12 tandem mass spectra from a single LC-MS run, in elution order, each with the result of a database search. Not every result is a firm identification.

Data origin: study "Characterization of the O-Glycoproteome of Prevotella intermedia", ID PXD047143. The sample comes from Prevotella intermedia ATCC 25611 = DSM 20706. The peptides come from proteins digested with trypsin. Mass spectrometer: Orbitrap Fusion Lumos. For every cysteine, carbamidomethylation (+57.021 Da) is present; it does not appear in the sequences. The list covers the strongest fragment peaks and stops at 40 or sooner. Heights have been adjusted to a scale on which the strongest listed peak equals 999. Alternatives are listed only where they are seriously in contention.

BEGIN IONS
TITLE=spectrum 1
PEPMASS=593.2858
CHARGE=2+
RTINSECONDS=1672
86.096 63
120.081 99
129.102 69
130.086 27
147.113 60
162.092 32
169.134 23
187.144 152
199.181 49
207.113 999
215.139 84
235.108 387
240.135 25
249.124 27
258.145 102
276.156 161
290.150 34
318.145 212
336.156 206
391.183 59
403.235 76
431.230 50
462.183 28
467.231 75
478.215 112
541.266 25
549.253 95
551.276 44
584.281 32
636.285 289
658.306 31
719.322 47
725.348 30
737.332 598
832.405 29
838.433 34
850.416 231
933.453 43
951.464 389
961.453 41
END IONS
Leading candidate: SFTLTSASDEK
Chance of being right: 99%
Chemical formula: C50H80N12O21 | Precursor mass error: +0.8 ppm | Matched intensity: 91%
Explained peaks: [(207.11, "a2"), (737.33, "y7"), (951.46, "y9"), (235.11, "b2"), (636.29, "y6"), (850.42, "y8"), (318.15, "b3-H2O"), (336.16, "b3"), (276.16, "y2"), (187.14, "int. TL-CO"), (478.22, "y4"), (258.15, "y2-H2O"), (120.08, "F immonium"), (549.25, "y5"), (215.14, "int. TL"), (467.23, "y9-H2O²⁺"), (129.10, "y1-H2O"), (86.10, "L/I immonium"), (147.11, "y1"), (391.18, "y3"), (431.23, "b4-H2O"), (719.32, "y7-H2O"), (933.45, "y9-H2O"), (584.28, "p-H2O²⁺"), (832.41, "y8-H2O"), (249.12, "int. FT"), (130.09, "y1-NH3")]

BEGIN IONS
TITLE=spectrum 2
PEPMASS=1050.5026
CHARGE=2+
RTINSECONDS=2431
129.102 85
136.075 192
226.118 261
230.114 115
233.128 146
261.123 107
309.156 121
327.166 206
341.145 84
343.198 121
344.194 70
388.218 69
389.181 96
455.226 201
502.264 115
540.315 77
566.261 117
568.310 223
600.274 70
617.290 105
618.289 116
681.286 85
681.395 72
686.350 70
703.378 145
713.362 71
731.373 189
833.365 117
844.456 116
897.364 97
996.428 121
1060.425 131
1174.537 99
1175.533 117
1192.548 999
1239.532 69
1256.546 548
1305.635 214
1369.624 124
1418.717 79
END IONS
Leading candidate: YPQTQLLPVYTDDNTGM[Oxidation]K
Chance of being right: 75%
Explained peaks: [(1192.55, "y11-CH4SO"), (1256.55, "y11"), (568.31, "int. PQTQL"), (1305.64, "y12-CH4SO"), (327.17, "int. PQT"), (455.23, "int. PQTQ"), (136.08, "Y immonium"), (731.37, "b6"), (233.13, "a2"), (703.38, "a6"), (1060.43, "y9"), (1369.62, "y12"), (343.20, "int. TQL"), (309.16, "int. PQT-H2O"), (996.43, "y9-CH4SO"), (833.37, "y8-CH4SO"), (566.26, "y5"), (618.29, "b5"), (844.46, "b7"), (502.26, "y5-CH4SO"), (261.12, "b2"), (617.29, "y6-CH4SO"), (897.36, "y8"), (389.18, "b3"), (681.29, "y6"), (129.10, "y1-H2O"), (1418.72, "y13-CH4SO"), (681.40, "int. PQTQLL"), (713.36, "b6-H2O"), (600.27, "b5-H2O"), (388.22, "y4-CH4SO")]

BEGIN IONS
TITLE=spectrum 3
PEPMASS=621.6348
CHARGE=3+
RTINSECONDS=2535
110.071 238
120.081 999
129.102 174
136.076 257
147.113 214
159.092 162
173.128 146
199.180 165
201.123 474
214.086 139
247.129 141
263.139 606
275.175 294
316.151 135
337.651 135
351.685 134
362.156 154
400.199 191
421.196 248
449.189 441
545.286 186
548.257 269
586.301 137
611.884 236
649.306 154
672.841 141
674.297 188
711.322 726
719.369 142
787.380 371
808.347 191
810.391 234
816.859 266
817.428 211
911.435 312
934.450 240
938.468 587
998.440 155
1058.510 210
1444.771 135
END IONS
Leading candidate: QPFM[Oxidation]TALFTVSSHHPF
Chance of being right: 90%
Chemical formula: C87H123N21O23S | Precursor mass error: +0.2 ppm | Matched intensity: 54%
Explained peaks: [(120.08, "F immonium"), (711.32, "y6"), (263.14, "y2"), (201.12, "int. TV"), (449.19, "int. SSHH"), (787.38, "b7-H2O"), (911.44, "y8"), (934.45, "b8-H2O"), (110.07, "H immonium"), (810.39, "y7"), (1058.51, "y9"), (400.20, "y3"), (674.30, "b6-H2O"), (362.16, "int. SHH"), (173.13, "int. TV-CO"), (586.30, "y10²⁺")]

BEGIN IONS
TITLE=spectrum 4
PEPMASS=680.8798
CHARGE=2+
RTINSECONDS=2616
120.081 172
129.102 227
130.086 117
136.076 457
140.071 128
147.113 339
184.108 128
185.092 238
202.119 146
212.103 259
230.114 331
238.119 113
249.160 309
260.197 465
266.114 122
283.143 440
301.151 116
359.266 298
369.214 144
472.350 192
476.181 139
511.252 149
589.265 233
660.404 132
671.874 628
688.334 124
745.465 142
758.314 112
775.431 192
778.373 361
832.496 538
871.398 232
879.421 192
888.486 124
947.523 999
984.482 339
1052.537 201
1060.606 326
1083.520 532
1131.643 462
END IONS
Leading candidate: no peptide assigned

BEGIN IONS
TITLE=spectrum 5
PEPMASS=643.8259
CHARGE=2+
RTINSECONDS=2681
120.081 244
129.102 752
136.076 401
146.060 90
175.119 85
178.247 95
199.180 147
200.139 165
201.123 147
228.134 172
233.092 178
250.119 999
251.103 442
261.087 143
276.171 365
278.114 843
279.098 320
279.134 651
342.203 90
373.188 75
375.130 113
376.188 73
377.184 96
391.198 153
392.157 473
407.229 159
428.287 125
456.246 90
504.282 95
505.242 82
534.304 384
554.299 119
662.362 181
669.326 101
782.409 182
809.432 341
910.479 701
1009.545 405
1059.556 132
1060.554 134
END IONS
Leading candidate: NYNIIDFKPY
Chance of being right: 99%
Chemical formula: C62H87N13O17 | Precursor mass error: +2.3 ppm | Matched intensity: 58%
Explained peaks: [(250.12, "a2"), (278.11, "b2"), (279.13, "y2"), (392.16, "b3"), (1009.55, "y8"), (136.08, "Y immonium"), (276.17, "int. FK"), (120.08, "F immonium"), (782.41, "y6"), (228.13, "int. NI"), (200.14, "int. NI-CO"), (407.23, "y3"), (391.20, "int. YNI"), (261.09, "b2-NH3"), (554.30, "y4"), (375.13, "b3-NH3"), (669.33, "y5"), (504.28, "int. YNII"), (456.25, "int. NIID"), (342.20, "int. IID"), (505.24, "b4"), (376.19, "int. IDF")]

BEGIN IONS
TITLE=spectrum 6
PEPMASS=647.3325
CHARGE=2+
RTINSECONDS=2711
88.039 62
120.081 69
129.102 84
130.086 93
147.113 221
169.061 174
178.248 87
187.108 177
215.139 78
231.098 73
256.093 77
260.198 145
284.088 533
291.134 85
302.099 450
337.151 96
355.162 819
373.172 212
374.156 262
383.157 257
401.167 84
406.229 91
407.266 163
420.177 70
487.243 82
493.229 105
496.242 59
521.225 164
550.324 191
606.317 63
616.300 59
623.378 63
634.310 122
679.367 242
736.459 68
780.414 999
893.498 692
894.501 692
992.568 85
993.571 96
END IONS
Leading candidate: EGDVLTEE[Methyl]FIK
Chance of being right: 85%
Chemical formula: C58H92N12O21 | Precursor mass error: +0.3 ppm | Matched intensity: 78%
Explained peaks: [(780.41, "y6"), (893.50, "y7"), (894.50, "y7 13C"), (284.09, "b3-H2O"), (302.10, "b3"), (374.16, "int. TEE[Methyl]"), (383.16, "b4-H2O"), (679.37, "y5"), (147.11, "y1"), (373.17, "a4"), (550.32, "y4"), (169.06, "b2-H2O"), (521.23, "int. TEE[Methyl]F"), (407.27, "y3"), (260.20, "y2"), (993.57, "y8 13C"), (130.09, "y1-NH3"), (291.13, "int. E[Methyl]F"), (992.57, "y8"), (129.10, "y1-H2O"), (401.17, "b4"), (487.24, "int. LTEE[Methyl]"), (215.14, "int. LT"), (231.10, "int. TE"), (420.18, "int. EE[Methyl]F"), (120.08, "F immonium"), (88.04, "D immonium"), (496.24, "b5-H2O")]

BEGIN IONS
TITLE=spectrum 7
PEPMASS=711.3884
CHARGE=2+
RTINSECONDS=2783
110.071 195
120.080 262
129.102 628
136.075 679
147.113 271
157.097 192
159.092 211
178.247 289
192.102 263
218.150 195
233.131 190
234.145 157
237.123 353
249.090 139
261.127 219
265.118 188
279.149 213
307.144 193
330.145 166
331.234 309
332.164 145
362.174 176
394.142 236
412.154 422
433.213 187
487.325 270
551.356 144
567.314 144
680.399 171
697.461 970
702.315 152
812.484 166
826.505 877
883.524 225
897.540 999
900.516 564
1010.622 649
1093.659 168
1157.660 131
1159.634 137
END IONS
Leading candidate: no confident match

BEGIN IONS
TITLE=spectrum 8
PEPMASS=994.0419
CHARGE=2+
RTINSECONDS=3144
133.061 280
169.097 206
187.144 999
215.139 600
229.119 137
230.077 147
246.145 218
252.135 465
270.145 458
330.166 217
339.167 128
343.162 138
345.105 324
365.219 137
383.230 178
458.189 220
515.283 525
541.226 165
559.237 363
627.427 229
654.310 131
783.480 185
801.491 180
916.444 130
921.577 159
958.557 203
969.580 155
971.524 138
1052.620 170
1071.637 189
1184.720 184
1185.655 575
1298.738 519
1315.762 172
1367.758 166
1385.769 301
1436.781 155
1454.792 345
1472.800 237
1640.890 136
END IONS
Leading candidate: ITAPSM[Oxidation]PLSVYKDISAFK isolated at M+3
Chance of being right: 40%
Explained peaks: [(187.14, "a2"), (215.14, "b2"), (252.14, "int. TAP-H2O"), (270.15, "int. TAP"), (383.23, "b4"), (1367.76, "y12"), (971.52, "y8"), (365.22, "y3")]

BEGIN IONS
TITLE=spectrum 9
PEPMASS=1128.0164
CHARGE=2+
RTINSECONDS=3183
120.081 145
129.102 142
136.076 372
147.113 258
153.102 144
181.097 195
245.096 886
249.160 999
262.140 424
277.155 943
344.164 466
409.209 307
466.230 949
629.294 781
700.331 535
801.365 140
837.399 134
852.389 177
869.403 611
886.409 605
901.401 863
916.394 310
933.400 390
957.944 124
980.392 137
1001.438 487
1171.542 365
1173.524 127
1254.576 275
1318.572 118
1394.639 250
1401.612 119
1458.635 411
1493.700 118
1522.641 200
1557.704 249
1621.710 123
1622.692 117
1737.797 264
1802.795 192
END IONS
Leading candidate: IYLPM[Oxidation]VGMM[Dioxidation]GIDWAYGFDK
Chance of being right: 45%
Alternative assignments: IYLPM[Oxidation]VGM[Dioxidation]MGIDWAYGFDK, 45%
Too few site-determining ions to place the modification firmly.
Explained peaks, assuming the first: [(249.16, "a2"), (466.23, "y4"), (277.16, "b2"), (245.10, "int. PM[Oxidation]"), (901.40, "y16-CH4SO²⁺"), (629.29, "y5"), (886.41, "y7"), (700.33, "y6"), (1001.44, "y8"), (344.16, "int. PM[Oxidation]V"), (262.14, "y2"), (933.40, "y16²⁺"), (136.08, "Y immonium"), (1171.54, "y10"), (409.21, "y3"), (147.11, "y1"), (1522.64, "y13"), (120.08, "F immonium"), (129.10, "y1-H2O"), (1621.71, "y14")]

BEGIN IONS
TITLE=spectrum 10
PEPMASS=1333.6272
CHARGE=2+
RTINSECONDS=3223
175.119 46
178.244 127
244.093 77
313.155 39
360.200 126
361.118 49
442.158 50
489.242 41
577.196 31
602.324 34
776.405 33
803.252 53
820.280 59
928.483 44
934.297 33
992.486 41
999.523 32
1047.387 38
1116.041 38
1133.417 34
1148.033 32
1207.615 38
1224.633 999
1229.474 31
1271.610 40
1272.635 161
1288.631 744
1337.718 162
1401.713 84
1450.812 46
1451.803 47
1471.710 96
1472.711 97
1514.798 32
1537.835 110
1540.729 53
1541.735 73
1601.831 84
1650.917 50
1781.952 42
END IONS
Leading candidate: unassigned

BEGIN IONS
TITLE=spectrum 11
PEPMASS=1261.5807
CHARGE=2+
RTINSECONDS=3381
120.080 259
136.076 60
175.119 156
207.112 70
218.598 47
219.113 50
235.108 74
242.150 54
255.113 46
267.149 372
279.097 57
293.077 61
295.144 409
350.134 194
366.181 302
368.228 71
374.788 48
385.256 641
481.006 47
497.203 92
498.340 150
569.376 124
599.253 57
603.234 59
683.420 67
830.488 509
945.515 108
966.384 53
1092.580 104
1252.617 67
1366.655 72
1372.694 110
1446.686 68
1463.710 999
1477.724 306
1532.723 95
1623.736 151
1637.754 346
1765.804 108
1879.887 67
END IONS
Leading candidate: unidentified

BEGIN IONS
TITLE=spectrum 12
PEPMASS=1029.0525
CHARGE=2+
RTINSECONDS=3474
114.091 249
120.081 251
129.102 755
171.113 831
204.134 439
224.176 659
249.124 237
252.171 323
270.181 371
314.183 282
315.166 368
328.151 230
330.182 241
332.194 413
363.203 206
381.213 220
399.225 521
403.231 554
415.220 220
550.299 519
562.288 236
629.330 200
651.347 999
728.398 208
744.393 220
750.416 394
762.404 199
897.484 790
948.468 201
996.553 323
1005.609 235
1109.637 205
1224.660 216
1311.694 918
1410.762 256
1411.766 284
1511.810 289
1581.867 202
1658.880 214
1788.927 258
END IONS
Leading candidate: unknown